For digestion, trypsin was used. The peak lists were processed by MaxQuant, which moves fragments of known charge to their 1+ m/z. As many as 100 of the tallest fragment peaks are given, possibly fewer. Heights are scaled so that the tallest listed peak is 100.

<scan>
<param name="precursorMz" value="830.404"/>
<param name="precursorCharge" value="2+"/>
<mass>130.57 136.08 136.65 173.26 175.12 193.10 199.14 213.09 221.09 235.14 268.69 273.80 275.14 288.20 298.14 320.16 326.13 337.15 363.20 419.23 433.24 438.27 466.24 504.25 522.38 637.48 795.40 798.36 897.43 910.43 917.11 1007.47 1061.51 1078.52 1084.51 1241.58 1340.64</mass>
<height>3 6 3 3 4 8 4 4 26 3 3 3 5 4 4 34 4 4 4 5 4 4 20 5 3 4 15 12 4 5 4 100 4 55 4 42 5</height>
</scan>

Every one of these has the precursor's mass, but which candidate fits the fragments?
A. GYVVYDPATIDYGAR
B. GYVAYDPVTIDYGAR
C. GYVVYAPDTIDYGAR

GYVVYAPDTIDYGAR, candidate C. b and y ion matches: 9 for A, 6 for B and 12 for C.

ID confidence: confident
Fragment matches:
y9+ 1007.47
y10+ 1078.52
y11+ 1241.58
b3+ 320.16
b2+ 221.09
y4+ 466.24
y7+ 795.40
a2+ 193.10
Y immonium 136.08
y9++ 504.25
b4+ 419.23
y12+ 1340.64
y8+ 910.43
internal PD 213.09
y1+ 175.12
b10-H2O+ 1061.51
internal VV 199.14